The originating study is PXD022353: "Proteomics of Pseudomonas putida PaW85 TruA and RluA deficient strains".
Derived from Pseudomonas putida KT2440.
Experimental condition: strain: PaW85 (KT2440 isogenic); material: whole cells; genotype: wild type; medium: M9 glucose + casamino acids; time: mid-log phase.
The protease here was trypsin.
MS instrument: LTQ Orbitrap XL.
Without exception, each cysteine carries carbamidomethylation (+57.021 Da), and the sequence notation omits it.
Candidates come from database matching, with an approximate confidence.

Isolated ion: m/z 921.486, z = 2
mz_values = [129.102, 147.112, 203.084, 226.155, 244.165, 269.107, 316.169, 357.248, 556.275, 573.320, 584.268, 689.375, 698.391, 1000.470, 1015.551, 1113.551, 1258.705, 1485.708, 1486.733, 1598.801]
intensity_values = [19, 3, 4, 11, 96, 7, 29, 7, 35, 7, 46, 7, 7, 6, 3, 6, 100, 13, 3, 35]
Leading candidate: MAIMHPYGVIGVSELPK [very high]
Share of listed intensity explained: 99% | Bonds covered: 10 of 16 | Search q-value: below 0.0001 | Organism: Pseudomonas putida | Neutral mass: 1840.957 Da
Fragment annotation:
- y(1)-H2O, 129.102
- y(1), 147.112
- b(2), 203.084
- y(2)-H2O, 226.155
- y(2), 244.165
- internal-MH, 269.107
- b(3), 316.169
- y(3), 357.248
- a(5), 556.275
- y(5), 573.320
- b(5), 584.268
- y(13)-H2O++, 689.375
- y(13)++, 698.391
- b(9), 1000.470
- b(10), 1113.551
- y(12), 1258.705
- b(14), 1485.708
- b(15), 1598.801